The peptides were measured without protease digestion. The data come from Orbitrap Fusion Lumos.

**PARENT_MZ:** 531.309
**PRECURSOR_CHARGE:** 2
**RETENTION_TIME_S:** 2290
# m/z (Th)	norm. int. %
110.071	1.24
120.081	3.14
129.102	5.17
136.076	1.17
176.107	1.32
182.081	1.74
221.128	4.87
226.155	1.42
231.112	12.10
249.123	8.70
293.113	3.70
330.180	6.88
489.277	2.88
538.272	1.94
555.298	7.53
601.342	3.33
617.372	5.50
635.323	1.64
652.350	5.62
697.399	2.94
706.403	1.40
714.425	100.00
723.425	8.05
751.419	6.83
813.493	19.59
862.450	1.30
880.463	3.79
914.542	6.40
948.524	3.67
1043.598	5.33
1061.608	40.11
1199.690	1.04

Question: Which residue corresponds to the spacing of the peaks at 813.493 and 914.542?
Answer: The step is 101.049; threonine (T) has residue mass 101.048 and matches it.

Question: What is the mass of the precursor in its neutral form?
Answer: Taking the proton mass 1.00728 off the m/z and then multiplying by 2 gives 1060.603 Da.

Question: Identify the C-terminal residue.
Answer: L/I (leucine or isoleucine).

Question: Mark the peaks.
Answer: y(4) = 489.28, y(5) +K = 617.37, y(6) +P = 714.43, y(7) +V = 813.49, y(8) +T = 914.54, b(2) +FT = 249.12, y(6)-NH3 = 697.40, b(2)-H2O = 231.11, b(3)-H2O = 330.18, a(2) = 221.13, p = 1061.61, PK internal = 226.16, immonium F = 120.08

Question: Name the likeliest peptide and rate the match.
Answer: FTVPKNRSL
Confidence: near certain
Lower-ranked matches: none in contention

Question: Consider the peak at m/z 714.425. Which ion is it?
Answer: The peak at m/z 714.425 is assigned to y(6), which represents the last 6 residues (PKNRSL), charge 1+.

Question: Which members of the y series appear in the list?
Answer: y4, y5, y6, y7 and y8.